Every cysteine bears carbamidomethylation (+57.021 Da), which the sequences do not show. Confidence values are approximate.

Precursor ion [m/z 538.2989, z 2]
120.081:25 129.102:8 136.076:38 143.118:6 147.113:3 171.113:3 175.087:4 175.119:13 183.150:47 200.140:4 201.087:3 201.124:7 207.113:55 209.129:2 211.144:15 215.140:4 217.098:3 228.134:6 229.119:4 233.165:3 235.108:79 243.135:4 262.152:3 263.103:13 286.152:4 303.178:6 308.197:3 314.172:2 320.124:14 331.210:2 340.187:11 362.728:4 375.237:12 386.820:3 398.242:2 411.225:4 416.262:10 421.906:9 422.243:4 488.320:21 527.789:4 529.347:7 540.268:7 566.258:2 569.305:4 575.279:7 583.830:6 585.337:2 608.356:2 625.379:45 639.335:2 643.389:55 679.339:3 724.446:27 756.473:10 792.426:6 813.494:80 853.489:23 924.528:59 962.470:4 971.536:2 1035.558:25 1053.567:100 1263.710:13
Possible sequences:
#1 DFGINLIQR, confident
PTMs: none; Precursor mass error: +1.0 ppm; Matched intensity: 33%; Bonds covered: 7 of 8; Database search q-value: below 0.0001; Observed mass: 1074.583 Da; Order not shown by the fragments: D1-F2
Peak annotations: y7 (813.494), a2 (235.108), y5 (643.389), immonium F (120.081), b3 (320.124), b2 (263.103), y1 (175.119), y3 (416.262), y6 (756.473), y4 (529.347), y2 (303.178), y2-NH3 (286.152), int GINL (398.242)
Probable second peptide in the scan: AYLPIEAEVHILSR [z=3] - y2 (262.152), y3 (375.237), y4 (488.320), y5 (625.379), y6 (724.446), y7 (853.489), y8 (924.528), y9 (1053.567), y11 (1263.710)

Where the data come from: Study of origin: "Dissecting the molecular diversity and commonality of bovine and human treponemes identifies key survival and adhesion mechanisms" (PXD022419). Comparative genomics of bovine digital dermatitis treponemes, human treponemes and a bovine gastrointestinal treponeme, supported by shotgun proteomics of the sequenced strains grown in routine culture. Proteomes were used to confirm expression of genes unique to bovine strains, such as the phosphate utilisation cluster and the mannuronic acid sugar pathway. Sample details: organism: Treponema phagedenis; material: cell pellet. Protein digestion was performed with trypsin. The mass spectrometer was Q Exactive.